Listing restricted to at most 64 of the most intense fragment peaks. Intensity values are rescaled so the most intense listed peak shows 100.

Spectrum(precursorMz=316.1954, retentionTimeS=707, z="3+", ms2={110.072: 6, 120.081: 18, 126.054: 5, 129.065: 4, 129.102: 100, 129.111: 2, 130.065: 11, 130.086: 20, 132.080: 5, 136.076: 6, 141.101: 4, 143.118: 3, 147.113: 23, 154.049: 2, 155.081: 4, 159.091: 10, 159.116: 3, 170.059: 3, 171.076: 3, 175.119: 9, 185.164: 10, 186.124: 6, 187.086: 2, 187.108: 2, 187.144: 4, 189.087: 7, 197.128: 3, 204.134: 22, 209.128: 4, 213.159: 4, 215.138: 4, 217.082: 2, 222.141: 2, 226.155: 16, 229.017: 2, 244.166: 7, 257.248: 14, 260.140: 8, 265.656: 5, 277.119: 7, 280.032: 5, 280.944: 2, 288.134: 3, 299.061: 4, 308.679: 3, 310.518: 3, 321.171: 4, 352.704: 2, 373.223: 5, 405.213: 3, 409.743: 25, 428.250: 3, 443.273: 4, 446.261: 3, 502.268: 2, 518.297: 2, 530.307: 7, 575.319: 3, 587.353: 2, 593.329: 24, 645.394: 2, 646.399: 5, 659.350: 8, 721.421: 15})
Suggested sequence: KPKFELGK (secure, 99%)
Precursor error: -0.4 ppm
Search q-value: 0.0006
Measured neutral mass: 945.564 Da
Order not shown by the fragments: E5-L6
Peaks accounted for:
120.081  imm(F)
129.102  y1-H2O
130.086  y1-NH3
147.113  y1
186.124  y2-H2O
187.108  y2-NH3
204.134  y2
209.128  b2-NH3
226.155  b2
310.518  precursor-NH3+++
352.704  y6-NH3++
373.223  internal-PKF
405.213  internal-KFE
409.743  y7++
428.250  y4-H2O
446.261  y4
502.268  internal-PKFE
518.297  internal-KFEL
575.319  y5-H2O
593.329  y5
721.421  y6

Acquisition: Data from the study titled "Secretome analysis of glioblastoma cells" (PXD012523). The biological material was derived from Homo sapiens. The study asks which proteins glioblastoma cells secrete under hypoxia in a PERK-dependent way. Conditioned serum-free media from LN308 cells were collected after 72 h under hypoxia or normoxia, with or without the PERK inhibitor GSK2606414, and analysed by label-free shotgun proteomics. Sample details: strain: LN308 glioblastoma cell line; material: conditioned medium (secretome); medium: serum-free DMEM; extract: ethanol-precipitated proteins, tryptic digest. The protease used was trypsin. The peptide ions were fragmented by HCD; the mass spectrometer was Q Exactive.